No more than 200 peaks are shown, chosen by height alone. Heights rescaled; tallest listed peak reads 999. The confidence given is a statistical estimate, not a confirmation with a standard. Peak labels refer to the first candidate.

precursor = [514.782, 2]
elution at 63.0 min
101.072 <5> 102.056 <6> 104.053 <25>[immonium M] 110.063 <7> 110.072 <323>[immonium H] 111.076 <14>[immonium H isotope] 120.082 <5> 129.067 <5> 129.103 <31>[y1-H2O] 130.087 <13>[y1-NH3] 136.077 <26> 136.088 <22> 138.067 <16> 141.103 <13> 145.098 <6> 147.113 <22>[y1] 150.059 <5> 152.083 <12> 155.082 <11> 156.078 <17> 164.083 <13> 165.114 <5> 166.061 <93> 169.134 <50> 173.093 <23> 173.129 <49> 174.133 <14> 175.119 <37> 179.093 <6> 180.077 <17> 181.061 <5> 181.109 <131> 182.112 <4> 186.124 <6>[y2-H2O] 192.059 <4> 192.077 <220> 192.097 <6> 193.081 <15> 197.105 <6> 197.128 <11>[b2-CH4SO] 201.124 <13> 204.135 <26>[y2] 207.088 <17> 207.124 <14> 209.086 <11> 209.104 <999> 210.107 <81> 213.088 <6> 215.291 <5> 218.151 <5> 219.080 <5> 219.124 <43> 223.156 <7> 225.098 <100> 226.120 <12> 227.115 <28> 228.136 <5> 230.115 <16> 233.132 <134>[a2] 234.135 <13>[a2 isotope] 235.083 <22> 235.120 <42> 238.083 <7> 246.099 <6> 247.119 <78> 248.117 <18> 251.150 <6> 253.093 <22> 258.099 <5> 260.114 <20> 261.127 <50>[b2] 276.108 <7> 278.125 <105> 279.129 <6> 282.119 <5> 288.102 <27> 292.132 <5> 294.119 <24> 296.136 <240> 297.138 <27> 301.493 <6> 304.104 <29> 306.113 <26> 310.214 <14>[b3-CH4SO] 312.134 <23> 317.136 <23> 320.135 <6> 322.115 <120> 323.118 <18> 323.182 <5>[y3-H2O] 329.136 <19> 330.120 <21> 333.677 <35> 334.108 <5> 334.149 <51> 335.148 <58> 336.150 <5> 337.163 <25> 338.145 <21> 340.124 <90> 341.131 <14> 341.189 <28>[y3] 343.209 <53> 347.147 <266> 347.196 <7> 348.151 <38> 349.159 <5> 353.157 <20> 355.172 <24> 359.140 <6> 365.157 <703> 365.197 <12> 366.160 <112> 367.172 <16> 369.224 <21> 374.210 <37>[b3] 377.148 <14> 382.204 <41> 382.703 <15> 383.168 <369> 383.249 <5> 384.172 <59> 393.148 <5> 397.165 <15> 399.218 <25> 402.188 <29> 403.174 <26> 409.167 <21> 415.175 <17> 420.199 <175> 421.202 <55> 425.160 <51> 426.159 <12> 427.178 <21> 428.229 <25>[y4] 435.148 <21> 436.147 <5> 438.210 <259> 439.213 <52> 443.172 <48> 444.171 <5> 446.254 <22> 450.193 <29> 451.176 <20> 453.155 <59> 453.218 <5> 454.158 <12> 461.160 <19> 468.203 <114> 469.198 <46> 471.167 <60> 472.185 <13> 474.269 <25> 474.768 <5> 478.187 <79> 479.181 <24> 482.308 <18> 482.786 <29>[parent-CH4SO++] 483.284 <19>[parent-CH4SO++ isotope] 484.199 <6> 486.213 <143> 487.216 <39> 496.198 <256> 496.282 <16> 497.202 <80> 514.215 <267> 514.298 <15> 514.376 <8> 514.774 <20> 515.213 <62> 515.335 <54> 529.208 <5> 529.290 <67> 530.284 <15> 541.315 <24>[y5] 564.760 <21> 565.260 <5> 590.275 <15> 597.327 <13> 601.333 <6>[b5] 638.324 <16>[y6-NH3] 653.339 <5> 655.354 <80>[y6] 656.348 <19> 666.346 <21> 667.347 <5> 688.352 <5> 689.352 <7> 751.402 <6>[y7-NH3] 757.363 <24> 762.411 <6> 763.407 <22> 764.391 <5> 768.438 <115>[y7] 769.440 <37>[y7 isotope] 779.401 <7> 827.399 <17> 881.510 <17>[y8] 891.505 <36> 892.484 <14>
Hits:
1. M(+15.99)LLNLSHGK	0.90
Mods: oxidation on M1
Calculated mass: 1027.5485 Da
Explained intensity: 12%

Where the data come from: The protease used was trypsin. These are HCD spectra acquired on Q Exactive.